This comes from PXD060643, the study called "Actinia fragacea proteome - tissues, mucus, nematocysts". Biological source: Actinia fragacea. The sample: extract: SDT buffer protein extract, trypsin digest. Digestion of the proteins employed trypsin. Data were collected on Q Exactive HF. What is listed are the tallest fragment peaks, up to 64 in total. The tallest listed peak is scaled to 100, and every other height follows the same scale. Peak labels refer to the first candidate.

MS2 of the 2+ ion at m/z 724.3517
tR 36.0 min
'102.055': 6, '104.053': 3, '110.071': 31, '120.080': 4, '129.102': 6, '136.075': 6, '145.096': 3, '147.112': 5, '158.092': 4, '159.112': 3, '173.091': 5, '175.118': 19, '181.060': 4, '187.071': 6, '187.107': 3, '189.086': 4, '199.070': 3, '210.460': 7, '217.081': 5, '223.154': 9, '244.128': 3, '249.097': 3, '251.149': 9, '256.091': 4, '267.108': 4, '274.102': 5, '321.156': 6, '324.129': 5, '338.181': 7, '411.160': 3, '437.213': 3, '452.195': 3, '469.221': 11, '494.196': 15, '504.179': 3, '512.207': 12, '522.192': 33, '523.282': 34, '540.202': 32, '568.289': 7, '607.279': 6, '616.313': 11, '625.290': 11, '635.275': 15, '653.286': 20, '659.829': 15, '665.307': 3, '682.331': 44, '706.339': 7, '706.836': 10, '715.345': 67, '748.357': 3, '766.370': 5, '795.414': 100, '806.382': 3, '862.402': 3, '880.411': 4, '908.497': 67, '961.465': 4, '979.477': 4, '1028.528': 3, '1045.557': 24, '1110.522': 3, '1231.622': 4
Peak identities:
| m/z | ion |
|---|---|
| 175.118 | y1 |
| 338.181 | y2 |
| 469.221 | y3 |
| 568.289 | y4 |
| 682.331 | y5 |
| 795.414 | y6 |
| 908.497 | y7 |
| 1045.557 | y8 |
| 523.282 | y8++ |
| 1231.622 | y10 |
| 616.313 | y10++ |
| 659.829 | y11++ |
| 217.081 | b2 |
| 274.102 | b3 |
| 540.202 | b5 |
| 653.286 | b6 |
| 766.370 | b7 |
| 880.411 | b8 |
| 979.477 | b9 |
| 1110.522 | b10 |
| 158.092 | y1-NH3 |
| 321.156 | y2-NH3 |
| 452.195 | y3-NH3 |
| 665.307 | y5-NH3 |
| 1028.528 | y8-NH3 |
| 199.070 | b2-H2O |
| 256.091 | b3-H2O |
| 522.192 | b5-H2O |
| 635.275 | b6-H2O |
| 748.357 | b7-H2O |
| 862.402 | b8-H2O |
| 961.465 | b9-H2O |
| 102.055 | a1 |
| 189.086 | a2 |
| 512.207 | a5 |
| 625.290 | a6 |
| 715.345 | p-H2O++ |
| 187.071 | internal GE |
| 223.154 | internal HI-CO |
| 249.097 | internal EH-H2O |
| 251.149 | internal HI |
| 267.108 | internal EH |
| 324.129 | internal GEH |
| 411.160 | internal SGEH |
| 437.213 | internal GEHI |
| 104.053 | imm M |
| 110.071 | imm H |
| 136.075 | imm Y |
Suggested sequence: ESGEHIINVMYR
Chance of being right: 0.99
Monoisotopic mass: 1446.6925 Da; Error: -2.6 ppm; Explained intensity: 89%; Bond coverage: 11 of 11; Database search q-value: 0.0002; Protein match: Filamin-A-like (LOC116305872, A0A6P8IWE9); Residues: 2510-2521; Observed mass: 1446.689 Da